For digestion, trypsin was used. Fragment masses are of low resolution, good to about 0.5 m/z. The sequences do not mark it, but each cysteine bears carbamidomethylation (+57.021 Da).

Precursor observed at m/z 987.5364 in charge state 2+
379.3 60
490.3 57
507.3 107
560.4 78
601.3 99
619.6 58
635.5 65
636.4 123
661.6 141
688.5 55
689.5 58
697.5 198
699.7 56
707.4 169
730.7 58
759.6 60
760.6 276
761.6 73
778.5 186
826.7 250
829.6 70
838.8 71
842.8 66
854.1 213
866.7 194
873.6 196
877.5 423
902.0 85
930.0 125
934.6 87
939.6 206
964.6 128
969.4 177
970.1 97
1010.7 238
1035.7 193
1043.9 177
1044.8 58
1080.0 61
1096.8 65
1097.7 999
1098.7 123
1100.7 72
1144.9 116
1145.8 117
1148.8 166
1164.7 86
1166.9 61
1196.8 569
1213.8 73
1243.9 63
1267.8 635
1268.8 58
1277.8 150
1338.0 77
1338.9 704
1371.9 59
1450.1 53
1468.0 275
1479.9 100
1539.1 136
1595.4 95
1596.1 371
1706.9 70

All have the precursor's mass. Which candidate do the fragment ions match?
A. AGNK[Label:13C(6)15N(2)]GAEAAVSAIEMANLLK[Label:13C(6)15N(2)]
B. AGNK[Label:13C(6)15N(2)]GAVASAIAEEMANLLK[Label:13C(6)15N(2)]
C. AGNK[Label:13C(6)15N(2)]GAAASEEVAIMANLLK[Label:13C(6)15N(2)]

The answer is A, AGNK[Label:13C(6)15N(2)]GAEAAVSAIEMANLLK[Label:13C(6)15N(2)].

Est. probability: 99%
Assignments: y6 697.5; y7 826.7; y8 939.6; y9 1010.7; y10 1097.7; y11 1196.8; y12 1267.8; y13 1338.9; y14 1468.0; y15 1539.1; y16 1596.1; y17^2 866.7; b4 379.3; b6 507.3; b7 636.4; b8 707.4; b9 778.5; b10 877.5; b11 964.6; b12 1035.7; b13 1148.8; b14 1277.8; b16 1479.9; b18 1706.9; b18^2 854.1; b6-NH3 490.3; b7-NH3 619.6; b8-H2O 689.5; b9-H2O 760.6; y10 iso1 1098.7; y12 iso1 1268.8